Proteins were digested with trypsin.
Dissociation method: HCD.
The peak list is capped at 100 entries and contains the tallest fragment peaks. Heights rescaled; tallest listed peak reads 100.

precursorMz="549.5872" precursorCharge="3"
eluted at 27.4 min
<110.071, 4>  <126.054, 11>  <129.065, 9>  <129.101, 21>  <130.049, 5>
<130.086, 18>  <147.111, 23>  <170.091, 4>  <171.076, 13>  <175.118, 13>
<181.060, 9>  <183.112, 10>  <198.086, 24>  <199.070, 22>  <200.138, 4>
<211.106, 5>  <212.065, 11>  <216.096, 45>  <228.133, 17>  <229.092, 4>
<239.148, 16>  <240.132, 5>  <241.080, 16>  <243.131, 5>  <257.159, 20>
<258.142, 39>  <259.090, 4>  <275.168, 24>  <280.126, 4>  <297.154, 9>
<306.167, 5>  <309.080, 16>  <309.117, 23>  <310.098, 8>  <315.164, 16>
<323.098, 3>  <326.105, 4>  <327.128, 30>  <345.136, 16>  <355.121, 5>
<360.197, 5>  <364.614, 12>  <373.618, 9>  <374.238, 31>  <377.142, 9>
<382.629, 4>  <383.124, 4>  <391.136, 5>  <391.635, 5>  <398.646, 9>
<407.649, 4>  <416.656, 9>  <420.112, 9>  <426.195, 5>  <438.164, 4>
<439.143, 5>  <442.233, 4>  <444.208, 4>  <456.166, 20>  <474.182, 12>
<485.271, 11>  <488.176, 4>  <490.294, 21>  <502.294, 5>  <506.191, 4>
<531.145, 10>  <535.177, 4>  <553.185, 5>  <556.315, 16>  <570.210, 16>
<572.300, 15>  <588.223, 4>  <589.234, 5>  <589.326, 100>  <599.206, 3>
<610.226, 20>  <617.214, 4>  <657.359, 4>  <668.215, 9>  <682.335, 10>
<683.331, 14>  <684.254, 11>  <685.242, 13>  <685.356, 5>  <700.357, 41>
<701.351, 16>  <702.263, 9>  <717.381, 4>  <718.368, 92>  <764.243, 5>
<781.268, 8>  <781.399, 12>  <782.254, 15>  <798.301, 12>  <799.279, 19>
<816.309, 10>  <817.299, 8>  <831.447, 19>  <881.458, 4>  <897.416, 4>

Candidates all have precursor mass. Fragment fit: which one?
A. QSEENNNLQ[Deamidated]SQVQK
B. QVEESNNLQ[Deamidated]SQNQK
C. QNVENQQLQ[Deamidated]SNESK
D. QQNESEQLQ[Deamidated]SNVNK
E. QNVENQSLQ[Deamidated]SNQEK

Answer: A
For the b and y ions, the match counts are 13 for A, 3 for B, 1 for C, 1 for D and 1 for E.

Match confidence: 0.99
Matched peaks: y5 (589.326) | y6 (718.368) | b2 (216.096) | y6-H2O (700.357) | y2-NH3 (258.142) | y3 (374.238) | b3-H2O (327.128) | y2 (275.168) | b2-H2O (198.086) | y1 (147.111) | b2-NH3 (199.070) | y1-H2O (129.101) | y2-H2O (257.159) | b4-H2O (456.166) | y7 (831.447) | b7-NH3 (799.279) | y1-NH3 (130.086) | internal-NL (228.133) | b3 (345.136) | internal-EE-H2O (241.080) | internal-SQV (315.164) | b5-H2O (570.210) | y5-NH3 (572.300) | b6-NH3 (685.242) | b4 (474.182) | b7-H2O (798.301) | y4-NH3 (485.271) | b6-H2O (684.254) | b7 (816.309) | b6 (702.263) | internal-SQV-H2O (297.154) | y4 (502.294) | internal-LQ[Deamidated] (243.131) | internal-NLQ[Deamidated]S (444.208) | b5 (588.223) | internal-NN (229.092) | internal-NL-CO (200.138) | internal-EE (259.090)